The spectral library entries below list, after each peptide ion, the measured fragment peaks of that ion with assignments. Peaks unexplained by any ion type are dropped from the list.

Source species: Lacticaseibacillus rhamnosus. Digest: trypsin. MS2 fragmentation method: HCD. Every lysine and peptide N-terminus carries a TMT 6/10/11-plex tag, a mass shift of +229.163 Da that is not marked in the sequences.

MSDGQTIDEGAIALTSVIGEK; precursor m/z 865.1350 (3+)
185.1289, 64 internal AI
230.1703, 304 whole tag
302.0989, 344 internal DEG
373.1353, 75 internal DEGA
376.2761, 445 y1
505.3197, 293 y2
562.3407, 999 y3
675.4243, 863 y4
748.3506, 184 b5
774.4930, 184 y5
831.3870, 109 b6-H2O
849.3972, 174 b6
861.5239, 278 y6
944.4727, 70 b7-H2O
1075.6559, 159 y8
1077.5156, 123 b8
1146.6978, 141 y9
1206.5520, 93 b9
1263.5735, 97 b10
1334.6139, 381 b11
1447.7042, 71 b12
1448.6953, 81 b12 M+1
Certainty: high